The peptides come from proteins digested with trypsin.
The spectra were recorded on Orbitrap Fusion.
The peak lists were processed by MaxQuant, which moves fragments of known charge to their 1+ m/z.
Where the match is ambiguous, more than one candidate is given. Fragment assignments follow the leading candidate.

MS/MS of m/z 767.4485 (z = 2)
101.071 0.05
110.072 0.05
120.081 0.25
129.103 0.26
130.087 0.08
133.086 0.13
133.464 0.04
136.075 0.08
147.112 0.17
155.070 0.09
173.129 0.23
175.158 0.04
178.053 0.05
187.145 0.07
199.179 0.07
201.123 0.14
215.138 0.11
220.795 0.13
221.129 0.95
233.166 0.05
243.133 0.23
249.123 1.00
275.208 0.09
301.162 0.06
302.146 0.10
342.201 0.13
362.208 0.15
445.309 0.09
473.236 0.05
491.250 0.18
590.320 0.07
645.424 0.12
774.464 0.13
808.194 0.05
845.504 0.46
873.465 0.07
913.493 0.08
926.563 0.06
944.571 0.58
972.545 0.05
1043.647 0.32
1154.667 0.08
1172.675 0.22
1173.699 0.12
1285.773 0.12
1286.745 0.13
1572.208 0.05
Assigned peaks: {"147.112": "y1+ +K", "275.208": "y2+ +K", "445.309": "y4+ +GL", "645.424": "y6+ +SL", "774.464": "y7+ +E", "845.504": "y8+ +A", "944.571": "y9+ +V", "1043.647": "y10+ +V", "1172.675": "y11+ +E", "1285.773": "y12+ +L", "249.123": "b2+ +TF", "362.208": "b3+ +L", "491.250": "b4+ +E", "590.320": "b5+ +V", "129.103": "y1-H2O+", "130.087": "y1-NH3+", "926.563": "y9-H2O+", "1154.667": "y11-H2O+", "473.236": "b4-H2O+", "221.129": "a2+", "173.129": "int(SL-CO)", "201.123": "int(SL)", "215.138": "int(LE-CO)", "243.133": "int(LE)", "342.201": "int(LEV)", "120.081": "Imm-F"}
Best match: TFLEVVAESLGLKK (firm, 99%)
Calculated monoisotopic mass: 1532.8814 Da
Error: +0.7 ppm
Matched intensity: 80%
Bond coverage: 10 of 13
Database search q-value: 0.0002
Precursor neutral mass: 1532.882 Da